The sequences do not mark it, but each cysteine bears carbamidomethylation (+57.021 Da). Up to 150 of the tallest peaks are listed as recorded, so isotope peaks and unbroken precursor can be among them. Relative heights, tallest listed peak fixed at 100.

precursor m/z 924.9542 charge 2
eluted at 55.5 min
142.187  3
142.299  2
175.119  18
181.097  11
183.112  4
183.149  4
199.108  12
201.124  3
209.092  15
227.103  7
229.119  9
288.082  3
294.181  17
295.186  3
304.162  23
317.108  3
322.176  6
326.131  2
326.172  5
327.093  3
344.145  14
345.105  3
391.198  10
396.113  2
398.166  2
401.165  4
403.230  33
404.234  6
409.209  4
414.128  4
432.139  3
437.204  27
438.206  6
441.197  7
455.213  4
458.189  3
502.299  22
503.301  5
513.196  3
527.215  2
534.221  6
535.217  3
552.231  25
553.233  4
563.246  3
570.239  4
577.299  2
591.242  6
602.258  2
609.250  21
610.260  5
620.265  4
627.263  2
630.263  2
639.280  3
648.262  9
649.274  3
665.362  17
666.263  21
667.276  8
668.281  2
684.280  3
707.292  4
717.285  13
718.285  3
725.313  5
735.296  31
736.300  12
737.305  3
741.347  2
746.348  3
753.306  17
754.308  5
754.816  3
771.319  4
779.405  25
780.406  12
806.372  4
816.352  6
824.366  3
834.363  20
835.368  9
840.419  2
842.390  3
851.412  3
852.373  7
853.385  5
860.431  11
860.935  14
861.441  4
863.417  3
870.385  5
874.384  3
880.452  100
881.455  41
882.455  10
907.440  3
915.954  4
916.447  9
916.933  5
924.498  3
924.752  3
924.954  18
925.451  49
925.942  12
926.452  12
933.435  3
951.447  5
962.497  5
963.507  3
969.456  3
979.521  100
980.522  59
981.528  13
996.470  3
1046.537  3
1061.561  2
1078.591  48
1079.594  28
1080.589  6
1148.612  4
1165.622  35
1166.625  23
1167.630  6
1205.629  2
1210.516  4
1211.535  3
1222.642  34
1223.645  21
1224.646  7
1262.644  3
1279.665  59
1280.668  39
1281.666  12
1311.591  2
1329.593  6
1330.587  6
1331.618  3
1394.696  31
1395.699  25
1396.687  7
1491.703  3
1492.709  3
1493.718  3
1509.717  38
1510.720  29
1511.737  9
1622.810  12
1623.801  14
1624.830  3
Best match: EPLDDGGSVVTNYVVER, probability 0.99
Theoretical neutral mass: 1847.8901 Da; Error: +2.0 ppm; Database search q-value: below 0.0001; Source protein: Titin (Ttn, A2ASS6); Location: 19121-19137; Taxon: Mus musculus; Stretches of unproven order: none
Assignments: y1 175.119; int VT-H2O 183.112; a2 199.108; int VT 201.124; b2-H2O 209.092; b2 227.103; int LD 229.119; int DDG 288.082; y2 304.162; int DGGS 317.108; b3-H2O 322.176; int PLD 326.172; int LDD 344.145; int DDGG 345.105; int LDDG 401.165; y3 403.230; y3+i 404.234; b4-H2O 437.204; b4-H2O+i 438.206; int PLDD 441.197; b4 455.213; y4 502.299; y4+i 503.301; b5-H2O 552.231; b5-H2O+i 553.233; b5 570.239; b6-H2O 609.250; b6 627.263; y5 665.362; b7 684.280; b8-H2O 753.306; b8-H2O+i 754.308; b8 771.319; y6 779.405; y6+i 780.406; a9 842.390; b9-H2O 852.373; y16²⁺ 860.431; y16²⁺+i 860.935; y16²⁺+2i 861.441; b9 870.385; y7 880.452; y7+i 881.455; y7+2i 882.455; p-H2O²⁺ 915.954; p-NH3²⁺ 916.447; p²⁺ 924.954; b10-H2O 951.447; y8-NH3 962.497; y8-NH3+i 963.507; b10 969.456; y8 979.521; y8+i 980.522; y8+2i 981.528; y9-NH3 1061.561; y9 1078.591; y9+i 1079.594; y9+2i 1080.589; y10 1165.622; y10+i 1166.625; y10+2i 1167.630; y11 1222.642; y11+i 1223.645; y11+2i 1224.646; y12-NH3 1262.644; y12 1279.665; y12+i 1280.668; y12+2i 1281.666; b13-H2O 1329.593; b13-H2O+i 1330.587; y13 1394.696; y13+i 1395.699; y14-H2O 1491.703; y14-H2O+i 1492.709; y14-H2O+2i 1493.718; y14 1509.717; y14+i 1510.720; y15 1622.810; y15+i 1623.801

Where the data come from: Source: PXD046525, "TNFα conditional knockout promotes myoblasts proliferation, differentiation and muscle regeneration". This sample is of Mus musculus origin. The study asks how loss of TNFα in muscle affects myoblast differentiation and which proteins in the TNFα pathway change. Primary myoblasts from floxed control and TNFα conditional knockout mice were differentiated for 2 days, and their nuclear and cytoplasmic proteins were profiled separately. Experimental condition: material: primary myoblasts; genotype: floxed control (Tnf flox); time: 2 days differentiation; extract: nuclear protein fraction. The protease used was trypsin. Acquisition details: instrument Orbitrap Exploris 480, fragmentation HCD.